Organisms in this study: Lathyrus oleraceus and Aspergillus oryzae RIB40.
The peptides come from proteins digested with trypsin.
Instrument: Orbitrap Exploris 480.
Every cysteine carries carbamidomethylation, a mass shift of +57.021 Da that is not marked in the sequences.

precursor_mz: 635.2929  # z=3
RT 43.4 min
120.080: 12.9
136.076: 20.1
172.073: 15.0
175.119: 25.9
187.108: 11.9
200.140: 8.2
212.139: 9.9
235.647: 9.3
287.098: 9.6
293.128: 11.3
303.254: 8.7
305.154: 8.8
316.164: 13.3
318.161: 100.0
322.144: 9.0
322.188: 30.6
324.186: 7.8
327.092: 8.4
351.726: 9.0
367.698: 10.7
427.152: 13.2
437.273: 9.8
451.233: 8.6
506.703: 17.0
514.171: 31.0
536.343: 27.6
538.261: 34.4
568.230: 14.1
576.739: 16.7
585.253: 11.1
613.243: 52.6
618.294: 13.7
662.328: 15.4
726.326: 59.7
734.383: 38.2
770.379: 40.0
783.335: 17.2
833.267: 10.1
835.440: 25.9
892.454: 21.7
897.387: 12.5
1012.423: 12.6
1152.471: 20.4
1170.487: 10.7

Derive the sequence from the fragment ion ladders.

Precursor record: m/z 635.2929 | charge 3+ | neutral mass 1902.857 Da.

y series | from C-terminus | start H2O + H+ (19.018):
y1 175.119: +156.101 = R
y2 322.188: +147.069 = F
y3 451.233: +129.045 = E
y4 538.261: +87.028 = S
y6 734.383: +196.122 = perhaps P + V (order unknown)
y7 835.440: +101.057 = T
y8 892.454: +57.014 = G
From the end of the y ladder to the whole peptide (MH+): 1011.41 = a stretch of undetermined residues

b series, N-terminal residue first, counted from a proton (1.007):
b? 514.171: +513.164 = a stretch of undetermined residues
b? 613.243: +99.072 = V
b? 726.326: +113.083 = L/I
b? 783.335: +57.009 = G
b? 897.387: +114.052 = N
b? 1012.423: +115.036 = D
b? 1170.487: +158.064 = perhaps A + S, or G + T (order unknown)

What the steps support is <513.164>VLGNDGT<196.122>SEFR; they leave the rest open. L is written for L/I.

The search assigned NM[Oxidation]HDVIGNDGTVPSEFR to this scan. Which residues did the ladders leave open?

513.164 Da is NM[Oxidation]HD, whose residues add up to 513.164.
196.122 Da is VP, whose residues add up to 196.121.
Peptide mass: 1902.853 Da (calculated).

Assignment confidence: 0.99
Ions assigned:
* 120.080 = immonium F
* 172.073 = internal GN
* 175.119 = y1
* 287.098 = internal GND
* 318.161 = y5^2
* 322.188 = y2
* 367.698 = y6^2
* 451.233 = y3
* 506.703 = b9^2
* 514.171 = b4
* 538.261 = y4
* 576.739 = b11-18^2
* 613.243 = b5
* 618.294 = y5-17
* 662.328 = b6-64
* 726.326 = b6
* 734.383 = y6
* 783.335 = b7
* 835.440 = y7
* 892.454 = y8
* 897.387 = b8
* 1012.423 = b9
* 1152.471 = b11-18
* 1170.487 = b11